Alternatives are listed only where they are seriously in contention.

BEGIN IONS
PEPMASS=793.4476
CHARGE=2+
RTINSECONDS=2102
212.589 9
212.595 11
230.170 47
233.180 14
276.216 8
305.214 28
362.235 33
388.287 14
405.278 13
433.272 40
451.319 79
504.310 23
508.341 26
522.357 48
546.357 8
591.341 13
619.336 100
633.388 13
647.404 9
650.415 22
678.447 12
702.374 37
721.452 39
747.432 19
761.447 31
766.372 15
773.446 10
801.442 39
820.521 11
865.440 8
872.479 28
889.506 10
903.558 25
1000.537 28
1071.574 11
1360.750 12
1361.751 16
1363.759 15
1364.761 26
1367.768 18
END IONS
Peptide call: (+304.21)-GAADM(+15.99)VAQAK(+304.21)
Conf.: confident, 99%
Other candidates: n/a
Modifications: a TMTpro tag on the N-terminus, oxidation on M5 and a TMTpro tag on K10; Molecular formula: C55[13C]14H118N14[15N]4O21S; Explained intensity: 71%; Bond coverage: 9 of 9; Source protein: Dihydropyrimidinase-related protein 4 (Dpysl4, Q62951); Residues: 251-260; Residues whose order the peaks leave open: none
Marked peaks: 305.214 [intact tag], 362.235 [b1], 405.278 [a2], 433.272 [b2], 451.319 [y1], 504.310 [b3], 522.357 [y2], 591.341 [a4], 619.336 [b4], 633.388 [y3-NH3], 650.415 [y3], 702.374 [b5-CH4SO], 721.452 [y4], 761.447 [p-CH4SO++], 766.372 [b5], 801.442 [b6-CH4SO], 820.521 [y5], 865.440 [b6], 872.479 [b7-CH4SO], 903.558 [y6-CH4SO], 1000.537 [b8-CH4SO], 1071.574 [b9-CH4SO]

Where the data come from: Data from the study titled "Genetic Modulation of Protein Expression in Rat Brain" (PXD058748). This one is from Rattus norvegicus. The sample: material: whole brain. Proteins were proteolysed with trypsin. Fragmentation was carried out by HCD, with Orbitrap Fusion as the instrument.